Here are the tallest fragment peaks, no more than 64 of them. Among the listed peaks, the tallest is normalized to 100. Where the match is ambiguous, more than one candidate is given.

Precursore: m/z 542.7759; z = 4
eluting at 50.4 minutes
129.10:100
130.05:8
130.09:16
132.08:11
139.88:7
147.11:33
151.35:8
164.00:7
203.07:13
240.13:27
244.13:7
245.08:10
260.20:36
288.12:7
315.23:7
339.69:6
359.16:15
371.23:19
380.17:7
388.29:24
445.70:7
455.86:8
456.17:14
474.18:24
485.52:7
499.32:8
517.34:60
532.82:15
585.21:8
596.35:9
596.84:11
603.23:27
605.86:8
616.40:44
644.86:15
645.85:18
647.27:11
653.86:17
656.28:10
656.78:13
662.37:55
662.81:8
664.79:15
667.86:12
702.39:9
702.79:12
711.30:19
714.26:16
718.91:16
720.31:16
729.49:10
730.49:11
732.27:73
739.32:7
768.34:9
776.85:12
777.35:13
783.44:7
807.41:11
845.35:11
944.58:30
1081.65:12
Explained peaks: y1 +K 147.11, y2 +L 260.20, y3 +K 388.29, y4 +E 517.34, y5 +V 616.40, y6 +L 729.49, y8 +SQ 944.58, y9 +H 1081.65, y11²⁺ +NQ 662.37, y12²⁺ +I 718.91, y13²⁺ +E 783.44, b3 +DDK 359.16, b4 +D 474.18, b5 +E 603.23, b6 +E 732.27, b7 +I 845.35, b11²⁺ 656.28, b12²⁺ +Q 720.31, b13²⁺ +L 776.85, y1-H2O 129.10, y1-NH3 130.09, y4-H2O 499.32, y9-NH3²⁺ 532.82, y10-H2O²⁺ 596.35, y10-NH3²⁺ 596.84, y11-NH3²⁺ 653.86, b4-H2O 456.17, b5-H2O 585.21, b6-H2O 714.26, b11-H2O²⁺ 647.27, b12-H2O²⁺ 711.30, b13-NH3²⁺ 768.34, a2 203.07, int DK 244.13, int DE 245.08, int EKL 371.23, int NQH 380.17, b11²⁺ M+1 656.78, b13²⁺ M+1 777.35
Proposed sequence: DDKDEEINQHSQLVEKLK
Est. probability: 99%
Modified residues: none
Formula: C91H150N26O35
Monoisotopic mass: 2167.0757 Da
Precursor error: -0.6 ppm
Bonds covered: 14 of 17
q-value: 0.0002
Precursor neutral mass: 2167.074 Da
Residues whose order the peaks leave open: D1-K3, N8-Q9

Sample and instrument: The sample originates from Trichoplusia ni. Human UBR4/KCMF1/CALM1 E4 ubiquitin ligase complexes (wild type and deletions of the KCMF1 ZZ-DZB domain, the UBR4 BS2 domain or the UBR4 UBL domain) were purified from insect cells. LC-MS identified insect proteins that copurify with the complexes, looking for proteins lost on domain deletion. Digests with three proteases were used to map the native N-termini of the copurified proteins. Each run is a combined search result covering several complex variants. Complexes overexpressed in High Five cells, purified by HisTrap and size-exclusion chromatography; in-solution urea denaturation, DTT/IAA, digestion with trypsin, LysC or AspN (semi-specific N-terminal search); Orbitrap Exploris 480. The sample: strain: High Five cells; material: purified recombinant human UBR4/KCMF1/CALM1 complex with copurified insect proteins; extract: HisTrap affinity and size-exclusion purification. Enzyme used for proteolysis: Asp-N. For these measurements the instrument was Orbitrap Exploris 480 and fragmentation was done by HCD.